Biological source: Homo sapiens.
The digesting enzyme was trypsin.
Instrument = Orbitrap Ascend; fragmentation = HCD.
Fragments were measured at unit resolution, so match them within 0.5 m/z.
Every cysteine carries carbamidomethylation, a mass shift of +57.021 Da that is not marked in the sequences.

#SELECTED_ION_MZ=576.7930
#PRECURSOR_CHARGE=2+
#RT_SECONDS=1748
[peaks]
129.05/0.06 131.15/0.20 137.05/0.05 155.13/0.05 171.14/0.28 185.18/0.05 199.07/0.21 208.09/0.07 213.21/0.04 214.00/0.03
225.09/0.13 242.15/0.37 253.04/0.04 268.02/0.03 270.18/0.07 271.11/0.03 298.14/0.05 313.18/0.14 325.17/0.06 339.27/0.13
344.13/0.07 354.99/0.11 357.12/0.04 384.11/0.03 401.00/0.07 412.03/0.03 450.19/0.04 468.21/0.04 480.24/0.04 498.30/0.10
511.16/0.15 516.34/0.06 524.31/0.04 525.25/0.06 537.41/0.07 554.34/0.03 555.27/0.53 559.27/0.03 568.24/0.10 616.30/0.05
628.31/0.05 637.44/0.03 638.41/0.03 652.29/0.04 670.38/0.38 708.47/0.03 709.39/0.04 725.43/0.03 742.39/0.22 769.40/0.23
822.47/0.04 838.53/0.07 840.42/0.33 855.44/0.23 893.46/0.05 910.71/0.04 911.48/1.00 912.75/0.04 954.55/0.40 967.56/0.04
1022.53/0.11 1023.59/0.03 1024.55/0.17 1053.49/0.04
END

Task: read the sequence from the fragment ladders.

The precursor, m/z 576.7930 with charge state 2+, has neutral mass 1151.571 Da.

The y series is read from the C-terminus and starts from water plus a proton (19.018):
y? 155.13: +136.11 = a stretch that the mass alone does not identify
y? 270.18: +115.05 = D
y? 498.30: +228.12 = a gap (could be D + L/I, or E + V, or M + P, or N + N, in either order)
y? 555.27: +56.97 = G
y? 670.38: +115.11 = D
y? 769.40: +99.02 = V
y? 840.42: +71.02 = A
y? 911.48: +71.06 = A
Gap between the last y ion and the whole peptide (MH+): 241.10 = a gap (could be K/Q + L/I, in either order)

b series, N-terminal residue first, counted from a proton (1.007):
b2 242.15: +241.14 = a gap (could be K/Q + L/I, in either order)
b3 313.18: +71.03 = A

These steps get as far as [241.14 Da]AAVDG[228.12 Da]D[136.11 Da], leaving the gaps open.

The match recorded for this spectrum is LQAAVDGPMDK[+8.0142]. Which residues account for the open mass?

241.14 Da is LQ, whose residues add up to 241.143.
228.12 Da is PM, whose residues add up to 228.093.
136.11 Da is K[+8.0142], whose residues add up to 136.109.
The peptide's calculated mass is 1151.574 Da.

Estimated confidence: confident, 99%
Peak assignments:
137.05 y1-H2O
155.13 y1
225.09 b2-NH3
242.15 b2
270.18 y2
313.18 b3
480.24 y4-H2O
498.30 y4
555.27 y5
637.44 b7-H2O
652.29 y6-H2O
670.38 y6
769.40 y7
822.47 y8-H2O
840.42 y8
855.44 a9
893.46 y9-H2O
911.48 y9
1022.53 y10-NH3
1023.59 y10-NH3 M+1